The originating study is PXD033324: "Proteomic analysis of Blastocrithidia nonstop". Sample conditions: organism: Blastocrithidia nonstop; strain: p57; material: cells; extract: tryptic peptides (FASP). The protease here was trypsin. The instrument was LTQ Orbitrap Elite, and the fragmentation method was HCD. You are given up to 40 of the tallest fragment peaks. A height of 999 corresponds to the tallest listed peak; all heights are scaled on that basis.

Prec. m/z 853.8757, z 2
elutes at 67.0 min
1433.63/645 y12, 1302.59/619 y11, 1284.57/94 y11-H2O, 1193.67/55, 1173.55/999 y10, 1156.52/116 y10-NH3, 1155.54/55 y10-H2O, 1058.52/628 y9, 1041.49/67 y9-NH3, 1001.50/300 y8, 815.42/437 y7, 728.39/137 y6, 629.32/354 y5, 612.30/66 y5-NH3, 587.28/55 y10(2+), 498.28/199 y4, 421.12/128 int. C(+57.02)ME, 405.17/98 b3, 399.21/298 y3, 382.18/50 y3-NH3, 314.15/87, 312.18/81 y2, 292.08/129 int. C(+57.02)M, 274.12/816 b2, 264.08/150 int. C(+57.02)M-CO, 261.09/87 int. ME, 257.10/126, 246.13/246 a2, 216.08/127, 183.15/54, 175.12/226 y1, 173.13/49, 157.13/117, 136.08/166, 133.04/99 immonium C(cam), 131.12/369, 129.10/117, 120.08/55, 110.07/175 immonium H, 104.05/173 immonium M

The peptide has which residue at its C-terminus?
Arginine, symbol R.

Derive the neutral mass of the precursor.
The calculation (m/z − 1.00728) × 2 returns 1705.737 Da.

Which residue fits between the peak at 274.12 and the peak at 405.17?
The match is methionine (M): gap 131.05, residue mass 131.04.

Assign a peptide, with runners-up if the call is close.
LC(+57.02)MEN(+0.98)GWSVMVSHR, very strong

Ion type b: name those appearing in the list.
b2 and b3.